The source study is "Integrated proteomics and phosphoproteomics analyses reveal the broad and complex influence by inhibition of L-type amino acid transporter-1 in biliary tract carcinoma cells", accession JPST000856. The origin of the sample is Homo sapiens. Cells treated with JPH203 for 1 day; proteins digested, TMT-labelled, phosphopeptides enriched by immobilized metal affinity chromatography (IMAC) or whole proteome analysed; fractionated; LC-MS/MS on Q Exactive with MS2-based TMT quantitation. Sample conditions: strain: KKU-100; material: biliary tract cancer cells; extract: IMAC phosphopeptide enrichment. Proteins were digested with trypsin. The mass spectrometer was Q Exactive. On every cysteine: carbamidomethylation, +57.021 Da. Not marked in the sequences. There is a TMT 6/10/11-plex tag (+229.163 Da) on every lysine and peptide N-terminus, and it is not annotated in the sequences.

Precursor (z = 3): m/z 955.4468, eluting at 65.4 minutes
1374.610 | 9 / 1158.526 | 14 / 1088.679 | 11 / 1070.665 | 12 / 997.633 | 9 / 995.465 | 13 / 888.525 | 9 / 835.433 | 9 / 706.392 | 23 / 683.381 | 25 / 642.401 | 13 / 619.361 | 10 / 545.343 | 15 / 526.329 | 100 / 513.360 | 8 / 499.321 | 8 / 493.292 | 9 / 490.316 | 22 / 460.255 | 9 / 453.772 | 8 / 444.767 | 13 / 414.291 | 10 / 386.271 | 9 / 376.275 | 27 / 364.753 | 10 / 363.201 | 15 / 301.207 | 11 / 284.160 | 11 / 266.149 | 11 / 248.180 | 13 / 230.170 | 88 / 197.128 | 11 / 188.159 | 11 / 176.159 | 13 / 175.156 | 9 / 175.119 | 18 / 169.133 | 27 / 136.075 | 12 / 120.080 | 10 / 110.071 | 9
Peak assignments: 376.28 y1; 490.32 y2; 619.36 y3; 706.39 y4; 835.43 y5; 995.47 y6; 1158.53 y7; 1374.61 y9; 386.27 b1; 526.33 b3-H3PO4; 266.15 internal PVS-H2O; 284.16 internal PVS; 136.08 imm(Y); 230.17 tag ion
Peptide: RAS[Phospho]PPVS[Phospho]PIPVSEYCESENK
Estimated probability: 50%
Alternative assignments: RASPPVS[Phospho]PIPVS[Phospho]EYCESENK (20%); RAS[Phospho]PPVSPIPVS[Phospho]EYCESENK (20%)
Too few site-determining ions to place the modification firmly.
Taxon: Homo sapiens